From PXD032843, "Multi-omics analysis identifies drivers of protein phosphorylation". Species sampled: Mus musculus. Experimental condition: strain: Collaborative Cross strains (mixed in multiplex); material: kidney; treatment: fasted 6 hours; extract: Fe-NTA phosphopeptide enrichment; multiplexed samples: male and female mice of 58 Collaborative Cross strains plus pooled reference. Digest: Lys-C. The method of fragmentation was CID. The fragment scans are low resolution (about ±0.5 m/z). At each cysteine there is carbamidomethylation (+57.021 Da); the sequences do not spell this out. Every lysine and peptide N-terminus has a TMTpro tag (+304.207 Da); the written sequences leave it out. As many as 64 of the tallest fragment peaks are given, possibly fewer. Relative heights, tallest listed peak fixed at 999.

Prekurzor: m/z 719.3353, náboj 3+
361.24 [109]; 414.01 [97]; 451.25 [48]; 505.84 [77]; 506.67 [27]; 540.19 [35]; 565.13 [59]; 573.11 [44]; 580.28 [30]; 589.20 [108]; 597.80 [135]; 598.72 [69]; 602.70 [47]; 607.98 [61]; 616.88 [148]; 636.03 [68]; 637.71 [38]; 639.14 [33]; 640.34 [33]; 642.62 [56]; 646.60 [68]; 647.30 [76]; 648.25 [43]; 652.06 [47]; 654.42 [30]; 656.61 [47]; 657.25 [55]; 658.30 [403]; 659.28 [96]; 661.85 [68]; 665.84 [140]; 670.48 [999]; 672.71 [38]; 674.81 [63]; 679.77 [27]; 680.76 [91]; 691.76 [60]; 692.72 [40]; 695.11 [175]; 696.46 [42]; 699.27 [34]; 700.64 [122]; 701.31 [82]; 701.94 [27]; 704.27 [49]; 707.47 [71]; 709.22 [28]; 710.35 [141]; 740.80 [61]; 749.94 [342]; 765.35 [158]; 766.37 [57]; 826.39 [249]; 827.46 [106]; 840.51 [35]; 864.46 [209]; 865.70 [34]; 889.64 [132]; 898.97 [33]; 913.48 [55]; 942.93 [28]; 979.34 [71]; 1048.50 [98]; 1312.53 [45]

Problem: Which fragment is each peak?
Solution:
| m/z | ion |
|---|---|
| 361.24 | y3 +GER |
| 658.30 | y6 +PSL |
| 826.39 | y8 +PA |
| 414.01 | y8++ |
| 913.48 | y9 +S |
| 505.84 | y10++ +P |
| 589.20 | y11++ +S[Phospho] |
| 696.46 | y13++ +VD |
| 765.35 | b4 |
| 864.46 | b5 +V |
| 979.34 | b6 +D |
| 665.84 | b9++ +S[Phospho]PS |
| 749.94 | b11++ +PA |
| 540.19 | y11-H3PO4++ |
| 597.80 | y12-H3PO4++ |
| 1048.50 | b7-H3PO4 |
| 1312.53 | b9-H2O |
| 616.88 | b9-H3PO4++ |
| 700.64 | b11-H3PO4++ |
| 740.80 | b11-H2O++ |
| 889.64 | b14-H2O++ |
| 659.28 | y6 isotope |
| 766.37 | b4 isotope |
| 827.46 | y8 isotope |

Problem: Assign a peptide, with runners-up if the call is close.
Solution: MEAEVDS[Phospho]PSPAPSLGER (confidence 99%)

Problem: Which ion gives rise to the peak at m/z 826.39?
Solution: Ion y8 is the peak at m/z 826.39: the last 8 residues (PAPSLGER), charge 1+.

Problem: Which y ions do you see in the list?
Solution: y3, y6, y8, y9, y10, y11 and y13.

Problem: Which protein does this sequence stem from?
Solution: Chromodomain helicase DNA binding protein 3 (Chd3, B1AR17), residues 1645 to 1661.